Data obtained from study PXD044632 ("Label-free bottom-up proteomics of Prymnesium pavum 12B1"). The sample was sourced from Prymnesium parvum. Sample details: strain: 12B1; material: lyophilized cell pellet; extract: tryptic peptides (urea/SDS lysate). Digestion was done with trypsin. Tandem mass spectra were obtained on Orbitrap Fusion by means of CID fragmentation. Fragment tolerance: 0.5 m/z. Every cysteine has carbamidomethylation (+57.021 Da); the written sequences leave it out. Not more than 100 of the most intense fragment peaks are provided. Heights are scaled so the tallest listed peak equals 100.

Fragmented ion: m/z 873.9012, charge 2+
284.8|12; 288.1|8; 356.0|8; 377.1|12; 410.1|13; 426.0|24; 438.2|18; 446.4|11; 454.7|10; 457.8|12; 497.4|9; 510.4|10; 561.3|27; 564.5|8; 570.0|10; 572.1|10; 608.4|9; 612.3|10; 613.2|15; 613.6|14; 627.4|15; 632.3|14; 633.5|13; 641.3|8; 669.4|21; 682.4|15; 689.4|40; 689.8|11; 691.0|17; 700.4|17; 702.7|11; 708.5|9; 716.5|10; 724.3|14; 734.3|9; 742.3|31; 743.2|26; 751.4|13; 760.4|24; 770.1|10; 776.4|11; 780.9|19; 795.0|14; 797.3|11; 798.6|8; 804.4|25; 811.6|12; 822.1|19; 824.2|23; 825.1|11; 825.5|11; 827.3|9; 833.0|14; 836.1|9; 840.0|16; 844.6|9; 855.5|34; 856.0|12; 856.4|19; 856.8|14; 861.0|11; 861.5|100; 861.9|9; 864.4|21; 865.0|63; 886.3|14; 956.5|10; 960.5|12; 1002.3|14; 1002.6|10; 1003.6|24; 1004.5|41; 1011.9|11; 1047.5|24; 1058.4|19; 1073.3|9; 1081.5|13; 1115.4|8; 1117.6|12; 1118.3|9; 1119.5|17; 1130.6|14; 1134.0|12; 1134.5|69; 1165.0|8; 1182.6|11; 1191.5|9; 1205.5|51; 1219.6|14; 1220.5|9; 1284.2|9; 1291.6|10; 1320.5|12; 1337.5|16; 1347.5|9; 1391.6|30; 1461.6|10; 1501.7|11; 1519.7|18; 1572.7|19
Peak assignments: {"b3": 356.0, "y4": 446.4, "y5": 561.3, "b6": 613.2, "y6": 632.3, "y7": 689.4, "b7": 700.4, "y15++": 760.4, "y8": 804.4, "y9": 861.5, "parent-H2O++": 865.0, "b8": 886.3, "y10": 1047.5, "b10": 1058.4, "b11": 1115.4, "y11": 1134.5, "y12": 1205.5, "y13": 1320.5, "y14": 1391.6, "b15": 1501.7, "y15": 1519.7, "b16": 1572.7}
Best candidate: VQQADASWGDGADSLAR (99%)
Mods: none; Chemical formula: C72H111N23O28; Monoisotopic mass: 1745.7969 Da; Precursor mass error: -5.2 ppm; Matched intensity: 37%; Taxon: Prymnesium parvum; Observed mass: 1745.788 Da; Stretches of unproven order: V1-Q2, S14-L15